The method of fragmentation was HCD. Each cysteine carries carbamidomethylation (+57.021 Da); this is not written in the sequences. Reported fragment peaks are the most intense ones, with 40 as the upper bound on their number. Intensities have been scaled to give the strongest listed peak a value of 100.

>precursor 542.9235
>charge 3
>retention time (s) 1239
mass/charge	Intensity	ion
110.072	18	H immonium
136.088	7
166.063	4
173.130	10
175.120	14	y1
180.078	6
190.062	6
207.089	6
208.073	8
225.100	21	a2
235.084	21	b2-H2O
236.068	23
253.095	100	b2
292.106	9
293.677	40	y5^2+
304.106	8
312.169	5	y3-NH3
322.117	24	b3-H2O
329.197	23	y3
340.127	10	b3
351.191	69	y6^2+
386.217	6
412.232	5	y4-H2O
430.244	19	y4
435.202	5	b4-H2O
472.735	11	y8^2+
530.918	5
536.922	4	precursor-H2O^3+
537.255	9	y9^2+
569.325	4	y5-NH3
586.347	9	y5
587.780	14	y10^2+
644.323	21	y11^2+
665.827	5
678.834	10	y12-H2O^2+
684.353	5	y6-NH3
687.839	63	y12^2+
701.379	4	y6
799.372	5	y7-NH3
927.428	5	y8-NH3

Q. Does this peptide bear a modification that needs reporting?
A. No modifications to list.

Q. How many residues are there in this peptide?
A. Number of residues: 14.

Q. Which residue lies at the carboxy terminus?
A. Arginine (R).

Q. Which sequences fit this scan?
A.
1) DHSLTEQDDRTPGR [confident]

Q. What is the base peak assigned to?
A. The peak at m/z 253.095 is the ion b2, which here means the first 2 residues (DH), charge 1+.

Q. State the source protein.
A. Formin-1 (FMN1, Q68DA7), residues 683 to 696.